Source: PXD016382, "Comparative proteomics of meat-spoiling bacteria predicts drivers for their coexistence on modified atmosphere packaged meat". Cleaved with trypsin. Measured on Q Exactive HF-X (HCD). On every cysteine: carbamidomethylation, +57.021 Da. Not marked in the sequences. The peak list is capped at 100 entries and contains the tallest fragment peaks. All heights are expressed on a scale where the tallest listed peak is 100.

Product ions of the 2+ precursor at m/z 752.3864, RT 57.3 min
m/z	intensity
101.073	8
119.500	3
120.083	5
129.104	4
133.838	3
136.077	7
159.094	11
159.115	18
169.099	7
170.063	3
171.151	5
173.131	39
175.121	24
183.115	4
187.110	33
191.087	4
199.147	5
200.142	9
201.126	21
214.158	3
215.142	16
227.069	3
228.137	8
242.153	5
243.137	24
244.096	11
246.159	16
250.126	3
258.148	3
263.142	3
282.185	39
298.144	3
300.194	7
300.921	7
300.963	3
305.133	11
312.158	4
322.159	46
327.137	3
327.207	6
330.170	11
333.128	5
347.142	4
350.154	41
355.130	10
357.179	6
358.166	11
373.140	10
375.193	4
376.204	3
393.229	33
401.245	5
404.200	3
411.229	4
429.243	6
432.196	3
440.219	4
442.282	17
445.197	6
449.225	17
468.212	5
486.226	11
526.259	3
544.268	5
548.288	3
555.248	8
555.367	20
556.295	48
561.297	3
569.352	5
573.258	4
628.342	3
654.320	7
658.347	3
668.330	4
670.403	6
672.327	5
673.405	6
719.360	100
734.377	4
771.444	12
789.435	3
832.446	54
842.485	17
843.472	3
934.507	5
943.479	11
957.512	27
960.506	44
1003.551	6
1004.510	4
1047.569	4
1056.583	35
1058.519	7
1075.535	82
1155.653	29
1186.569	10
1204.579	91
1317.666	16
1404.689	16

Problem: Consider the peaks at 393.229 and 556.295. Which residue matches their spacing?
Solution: The gap equals 163.066 and corresponds to tyrosine (Y), which has a residue mass of 163.063.

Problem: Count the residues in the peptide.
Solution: 12 residues long.

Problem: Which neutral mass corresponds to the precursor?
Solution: Result 1502.758 Da; calc: (m/z − 1.00728) × 2.

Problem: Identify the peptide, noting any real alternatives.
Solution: {"VSIEDQIYYFAR": "firm, 99%"}

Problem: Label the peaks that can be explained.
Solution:
101.073 → imm Q
120.083 → imm F
136.077 → imm Y
159.115 → a2
169.099 → b2-H2O
173.131 → int SI-CO
175.121 → y1
183.115 → int SI-H2O
187.110 → b2
201.126 → int SI
214.158 → int QI-CO
215.142 → int IE-CO
242.153 → int QI
243.137 → int IE
244.096 → int DQ
246.159 → y2
282.185 → b3-H2O
300.194 → b3
312.158 → int SIE-H2O
327.137 → int YY
330.170 → int SIE
355.130 → int EDQ-H2O
357.179 → int DQI
358.166 → int IED
373.140 → int EDQ
376.204 → y3-NH3
393.229 → y3
401.245 → a4
411.229 → b4-H2O
429.243 → b4
445.197 → int SIED
486.226 → int IEDQ
526.259 → b5-H2O
544.268 → b5
556.295 → y4
654.320 → b6-H2O
672.327 → b6
719.360 → y5
832.446 → y6
943.479 → y7-NH3
960.506 → y7
1075.535 → y8
1186.569 → y9-H2O
1204.579 → y9
1317.666 → y10
1404.689 → y11
Likely interfering peptide: WYVVDATDIPLGR, 2+, precursor 752.90. Ions: b2 350.154, y4 442.282, b3 449.225, y5 555.367, y7 771.444, y8 842.485, y9 957.512, y10 1056.583, y11 1155.653